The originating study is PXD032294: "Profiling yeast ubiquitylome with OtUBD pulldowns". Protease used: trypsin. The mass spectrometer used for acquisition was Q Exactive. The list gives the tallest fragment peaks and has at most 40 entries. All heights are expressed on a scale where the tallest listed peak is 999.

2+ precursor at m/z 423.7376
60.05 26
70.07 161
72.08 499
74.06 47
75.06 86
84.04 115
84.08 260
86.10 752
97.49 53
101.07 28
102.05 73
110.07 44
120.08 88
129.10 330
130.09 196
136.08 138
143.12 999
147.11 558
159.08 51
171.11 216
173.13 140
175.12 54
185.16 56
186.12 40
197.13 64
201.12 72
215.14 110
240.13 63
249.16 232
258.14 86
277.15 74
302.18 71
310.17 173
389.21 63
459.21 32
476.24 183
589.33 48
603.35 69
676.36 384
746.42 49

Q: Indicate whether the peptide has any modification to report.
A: No.

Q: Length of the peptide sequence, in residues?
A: Peptide length = 9 residues.

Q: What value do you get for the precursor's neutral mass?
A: With 1.00728 as the proton mass, (m/z − 1.00728) × 2 = 845.461 Da.

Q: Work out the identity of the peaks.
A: {"147.11": "y1 +K", "389.21": "y4 +GGQ", "476.24": "y5 +S", "589.33": "y6 +L", "676.36": "y7 +S", "171.11": "b2 +GI", "258.14": "b3 +S", "129.10": "y1-18", "130.09": "y1-17", "240.13": "b3-18", "143.12": "a2", "173.13": "internal-IS-28", "201.12": "internal-IS", "60.05": "imm(S)", "84.04": "imm(Q-17)", "84.08": "imm(K-17)", "86.10": "imm(L/I)", "101.07": "imm(Q)"}

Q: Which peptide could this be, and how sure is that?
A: GISLSGGQK
Confidence in the match: confident, 99%

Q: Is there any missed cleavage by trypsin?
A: Missed cleavages: none.

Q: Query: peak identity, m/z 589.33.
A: At m/z 589.33: y6, corresponding to the last 6 residues (LSGGQK), charge 1+.